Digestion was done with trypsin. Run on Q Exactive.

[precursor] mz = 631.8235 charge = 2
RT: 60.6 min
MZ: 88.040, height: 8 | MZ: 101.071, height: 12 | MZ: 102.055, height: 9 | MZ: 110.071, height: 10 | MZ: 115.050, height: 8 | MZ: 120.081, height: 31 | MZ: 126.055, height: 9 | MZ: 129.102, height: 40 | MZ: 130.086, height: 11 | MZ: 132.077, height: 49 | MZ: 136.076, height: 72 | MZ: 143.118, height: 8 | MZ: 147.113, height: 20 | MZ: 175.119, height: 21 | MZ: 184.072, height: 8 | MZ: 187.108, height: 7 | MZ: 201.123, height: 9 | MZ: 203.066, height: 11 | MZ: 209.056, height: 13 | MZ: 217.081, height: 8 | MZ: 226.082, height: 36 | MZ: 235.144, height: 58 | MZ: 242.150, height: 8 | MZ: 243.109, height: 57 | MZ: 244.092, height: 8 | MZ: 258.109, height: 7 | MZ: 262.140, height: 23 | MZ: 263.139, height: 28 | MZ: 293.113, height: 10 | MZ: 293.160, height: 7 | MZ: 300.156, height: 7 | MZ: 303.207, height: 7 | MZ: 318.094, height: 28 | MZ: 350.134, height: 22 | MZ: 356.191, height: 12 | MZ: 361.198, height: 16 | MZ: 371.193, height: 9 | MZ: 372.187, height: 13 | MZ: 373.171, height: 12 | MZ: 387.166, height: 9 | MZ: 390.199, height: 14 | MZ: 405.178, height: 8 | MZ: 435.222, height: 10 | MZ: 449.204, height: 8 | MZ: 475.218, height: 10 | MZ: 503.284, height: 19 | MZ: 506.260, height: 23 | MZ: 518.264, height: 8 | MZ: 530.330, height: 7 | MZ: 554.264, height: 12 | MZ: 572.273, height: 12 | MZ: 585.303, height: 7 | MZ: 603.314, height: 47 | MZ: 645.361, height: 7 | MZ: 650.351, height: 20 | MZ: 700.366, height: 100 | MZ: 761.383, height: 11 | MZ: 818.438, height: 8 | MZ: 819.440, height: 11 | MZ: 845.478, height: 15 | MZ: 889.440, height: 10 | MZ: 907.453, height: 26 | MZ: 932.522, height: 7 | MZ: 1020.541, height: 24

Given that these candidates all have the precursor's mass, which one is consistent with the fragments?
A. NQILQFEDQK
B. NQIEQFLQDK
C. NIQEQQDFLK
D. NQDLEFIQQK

B fits best. b and y ions matched to peaks: 6 for A, 9 for B, 5 for C and 3 for D.

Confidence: 99%
Interpreted peaks: 88.040 Imm-D, 101.071 Imm-Q, 102.055 Imm-E, 120.081 Imm-F, 129.102 y1-H2O, 130.086 y1-NH3, 147.113 y1, 226.082 b2-NH3, 243.109 b2, 262.140 y2, 356.191 b3, 371.193 QIE internal, 372.187 y3-H2O, 373.171 y3-NH3, 387.166 EQF-H2O internal, 390.199 y3, 405.178 EQF internal, 503.284 y4, 518.264 IEQF internal, 650.351 y5, 761.383 y6-NH3, 889.440 y7-H2O, 907.453 y7, 1020.541 y8